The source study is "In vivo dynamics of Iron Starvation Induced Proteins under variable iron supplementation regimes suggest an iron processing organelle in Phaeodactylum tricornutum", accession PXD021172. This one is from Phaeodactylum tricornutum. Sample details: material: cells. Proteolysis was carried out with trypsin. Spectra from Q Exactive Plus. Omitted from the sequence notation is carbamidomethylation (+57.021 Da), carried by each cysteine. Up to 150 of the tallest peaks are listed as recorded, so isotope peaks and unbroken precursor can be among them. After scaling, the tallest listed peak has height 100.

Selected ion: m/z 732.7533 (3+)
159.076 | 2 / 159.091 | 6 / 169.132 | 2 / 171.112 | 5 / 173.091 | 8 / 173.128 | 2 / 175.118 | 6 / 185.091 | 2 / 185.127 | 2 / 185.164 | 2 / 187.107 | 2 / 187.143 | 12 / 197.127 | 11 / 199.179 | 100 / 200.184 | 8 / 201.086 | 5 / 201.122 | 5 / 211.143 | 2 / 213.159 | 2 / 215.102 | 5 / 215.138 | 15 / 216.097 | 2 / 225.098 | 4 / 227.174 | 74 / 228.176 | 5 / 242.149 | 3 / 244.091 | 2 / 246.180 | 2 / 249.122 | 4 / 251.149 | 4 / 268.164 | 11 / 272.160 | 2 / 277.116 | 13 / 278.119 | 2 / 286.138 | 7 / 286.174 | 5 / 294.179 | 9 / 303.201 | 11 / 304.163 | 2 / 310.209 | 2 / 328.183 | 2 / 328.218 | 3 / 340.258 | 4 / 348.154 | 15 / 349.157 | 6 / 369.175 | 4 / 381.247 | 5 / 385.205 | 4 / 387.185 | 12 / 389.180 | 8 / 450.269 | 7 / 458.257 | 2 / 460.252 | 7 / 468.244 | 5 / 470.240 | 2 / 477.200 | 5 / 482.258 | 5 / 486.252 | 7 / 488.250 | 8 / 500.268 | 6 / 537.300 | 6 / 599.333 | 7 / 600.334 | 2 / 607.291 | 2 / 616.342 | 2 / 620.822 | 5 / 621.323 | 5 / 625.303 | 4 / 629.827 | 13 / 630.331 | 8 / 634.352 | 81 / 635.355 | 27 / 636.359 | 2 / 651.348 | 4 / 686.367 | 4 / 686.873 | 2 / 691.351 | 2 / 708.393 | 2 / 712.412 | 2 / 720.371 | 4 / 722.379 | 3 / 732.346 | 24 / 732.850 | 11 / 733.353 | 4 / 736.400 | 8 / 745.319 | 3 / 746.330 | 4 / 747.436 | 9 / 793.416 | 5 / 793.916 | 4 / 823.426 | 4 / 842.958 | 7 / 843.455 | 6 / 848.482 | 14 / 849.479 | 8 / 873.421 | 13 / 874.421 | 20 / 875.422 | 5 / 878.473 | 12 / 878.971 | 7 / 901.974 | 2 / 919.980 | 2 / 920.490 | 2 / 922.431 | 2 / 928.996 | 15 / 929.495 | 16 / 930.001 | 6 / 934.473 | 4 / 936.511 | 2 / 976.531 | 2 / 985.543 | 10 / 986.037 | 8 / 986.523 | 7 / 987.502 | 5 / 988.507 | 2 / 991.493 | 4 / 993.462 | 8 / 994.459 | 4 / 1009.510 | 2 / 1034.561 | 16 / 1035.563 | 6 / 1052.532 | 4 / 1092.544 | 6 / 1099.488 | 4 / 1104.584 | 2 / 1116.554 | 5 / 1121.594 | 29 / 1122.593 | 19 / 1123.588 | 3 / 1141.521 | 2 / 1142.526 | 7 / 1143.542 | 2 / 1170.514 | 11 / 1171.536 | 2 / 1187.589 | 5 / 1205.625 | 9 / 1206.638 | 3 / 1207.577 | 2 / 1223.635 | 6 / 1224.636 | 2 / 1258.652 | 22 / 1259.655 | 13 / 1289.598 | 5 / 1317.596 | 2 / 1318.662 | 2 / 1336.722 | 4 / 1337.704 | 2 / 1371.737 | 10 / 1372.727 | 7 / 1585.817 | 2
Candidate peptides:
* LLITAVDVLHSWTIPSFGVK - high, 99%
Monoisotopic mass: 2195.2354 Da
Error: +1.2 ppm
Intensity explained: 65%
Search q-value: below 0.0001
From protein: Cytochrome c oxidase subunit 2 (cox2, F1DGM7)
Position in protein: 190-209
Organism: Phaeodactylum tricornutum
Residues the ladder does not order: D7-V8, V19-K20
Ion assignments: a2 199.179; y6 634.352; b2 227.174; y10 1121.594; y6 M+1 635.355; y11 1258.652; y10 M+1 1122.593; y17++ M+1 929.495; y9 1034.561; y17++ 928.996; internal IT 215.138; y8 848.482; y11++ 629.827; y11 M+1 1259.655; y16++ 878.473; internal TAVD 387.185; internal IT-CO 187.143; internal IT-H2O 197.127; y3 303.201; y12 1371.737; y18++ 985.543; y7 747.436; y8 M+1 849.479; y11++ M+1 630.331; internal PSFG 389.180; internal SWTI 488.250; internal TA 173.091; y18++ M+1 986.037; a2 M+1 200.184; y16++ M+1 878.971; y4 450.269; internal AVD 286.138; y15++ 842.958; y15++ M+1 843.455; y9 M+1 1035.563; y5 537.300; Imm-W 159.091; y17++ M+2 930.001; b2 M+1 228.176; y14++ 793.416; y3-NH3 286.174; y11-H2O++ M+1 621.323; y11-H2O++ 620.822; internal AV 171.112; internal VD 215.102; y14++ M+1 793.916; b3 340.258; internal LH 251.149; internal HS 225.098; internal AVDV 385.205; y12++ 686.367; y10 M+2 1123.588; internal LIT 328.218; internal VD-CO 187.107; y18-H2O++ 976.531; internal PS 185.091; internal VL-CO 185.164; internal LIT-H2O 310.209; y12++ M+1 686.873; internal DVL 328.183; y14 1585.817; internal TAV 272.160; y6 M+2 636.359; y2 246.180; internal VL 213.159; internal IP 211.143; y6-H2O 616.342; internal FGV 304.163; y17-H2O++ 919.980